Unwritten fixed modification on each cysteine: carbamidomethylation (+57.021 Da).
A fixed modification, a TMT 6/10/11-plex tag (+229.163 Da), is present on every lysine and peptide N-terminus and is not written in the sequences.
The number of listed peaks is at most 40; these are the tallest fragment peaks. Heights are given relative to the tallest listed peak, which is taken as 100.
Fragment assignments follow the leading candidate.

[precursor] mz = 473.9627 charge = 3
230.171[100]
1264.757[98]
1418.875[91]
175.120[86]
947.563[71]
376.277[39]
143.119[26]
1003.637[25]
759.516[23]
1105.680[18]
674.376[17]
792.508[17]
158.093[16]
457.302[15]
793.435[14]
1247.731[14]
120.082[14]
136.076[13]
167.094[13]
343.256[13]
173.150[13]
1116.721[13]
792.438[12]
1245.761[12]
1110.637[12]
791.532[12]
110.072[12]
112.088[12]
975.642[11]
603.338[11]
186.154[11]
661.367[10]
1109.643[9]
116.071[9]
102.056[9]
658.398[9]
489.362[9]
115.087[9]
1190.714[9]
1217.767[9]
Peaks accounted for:
230.171  cleaved tag
175.120  y(1)
1003.637  b(5)
759.516  b(3)
158.093  y(1)-NH3
120.082  imm F
1116.721  b(6)
1245.761  b(7)
112.088  imm R-NH3
975.642  a(5)
661.367  y(5)
102.056  imm E
1217.767  a(7)
Candidate: TAKPFLER, probability 0.95
Mods: only the fixed ones
Formula: C60[13C]8H112N14[15N]2O16
Calculated mass: 1418.8651 Da
Mass error: +0.8 ppm
Bonds covered: 4 of 7
Source protein: Probable protein kinase UbiB (aarF, Q0KEH3)
Protein's organism: Cupriavidus necator

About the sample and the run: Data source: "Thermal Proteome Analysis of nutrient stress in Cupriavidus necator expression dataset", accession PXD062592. Taxonomy: Cupriavidus necator H16. The study examines how Cupriavidus necator H16 responds to nitrogen limitation, which induces PHA bioplastic production. Cells were grown 48 h in minimal gluconate medium with full or limited ammonium. They were compared by expression proteomics and by TMT-labelled thermal proteome profiling of intact cells across a heat gradient. The sample: strain: H16; material: cells. Peptides were generated by digestion with trypsin. Mass spectrometer used: Q Exactive. Fragment m/z values are singly charged equivalents where a charge could be assigned, and as recorded otherwise.